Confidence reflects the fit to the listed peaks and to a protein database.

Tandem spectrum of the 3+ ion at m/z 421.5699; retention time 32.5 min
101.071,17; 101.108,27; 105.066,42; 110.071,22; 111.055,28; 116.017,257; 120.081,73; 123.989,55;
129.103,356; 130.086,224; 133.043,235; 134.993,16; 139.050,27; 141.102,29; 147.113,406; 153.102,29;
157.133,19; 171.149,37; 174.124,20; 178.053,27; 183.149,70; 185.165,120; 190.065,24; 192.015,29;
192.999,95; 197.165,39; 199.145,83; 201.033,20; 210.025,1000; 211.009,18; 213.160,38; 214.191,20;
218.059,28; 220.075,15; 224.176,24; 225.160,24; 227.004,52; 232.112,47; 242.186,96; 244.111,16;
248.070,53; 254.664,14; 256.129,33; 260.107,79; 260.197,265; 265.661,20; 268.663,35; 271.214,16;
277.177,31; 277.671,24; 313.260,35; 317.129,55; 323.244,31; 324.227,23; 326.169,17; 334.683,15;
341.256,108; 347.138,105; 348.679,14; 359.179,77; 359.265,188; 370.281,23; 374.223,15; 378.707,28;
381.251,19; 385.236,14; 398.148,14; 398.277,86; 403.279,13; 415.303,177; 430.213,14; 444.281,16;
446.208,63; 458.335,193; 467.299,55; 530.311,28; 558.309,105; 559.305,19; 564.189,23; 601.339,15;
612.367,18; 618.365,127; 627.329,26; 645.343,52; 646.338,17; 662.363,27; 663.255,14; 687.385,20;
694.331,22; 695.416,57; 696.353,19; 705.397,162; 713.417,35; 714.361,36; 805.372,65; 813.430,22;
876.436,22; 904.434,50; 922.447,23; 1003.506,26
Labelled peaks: 147.113 (y1), 129.103 (y1-H2O), 260.197 (y2), 133.043 (imm(C(cam))), 130.086 (y1-NH3), 458.335 (y4), 359.265 (y3), 705.397 (y6), 618.365 (y5), 341.256 (b3), 558.309 (b5), 347.138 (int. SC[+57.0215]V), 242.186 (b2), 398.277 (b4), 805.372 (b7), 446.208 (int. SC[+57.0215]VV), 317.129 (int. VGC[+57.0215]), 645.343 (b6), 904.434 (b8), 313.260 (a3), 323.244 (b3-H2O), 530.311 (a5), 101.108 (a1), 627.329 (b6-H2O), 1003.506 (b9), 225.160 (b2-NH3), 224.176 (b2-H2O), 370.281 (a4), 324.227 (b3-NH3), 922.447 (y8), 214.191 (a2), 687.385 (y6-H2O), 381.251 (b4-NH3), 601.339 (y5-NH3), 430.213 (int. IVGC[+57.0215])
Peptide call: KIVGC[+57.0215]SC[+57.0215]VVIK - high
Mods: carbamidomethylation on C5 and carbamidomethylation on C7
Calculated monoisotopic mass: 1261.6887 Da
Backbone bonds with an ion: 9 of 10
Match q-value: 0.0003
Neutral mass: 1261.688 Da
Residues whose order the peaks leave open: K1-I2

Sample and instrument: Protein cleavage by trypsin. Fragmentation was carried out by HCD, with Q Exactive as the instrument.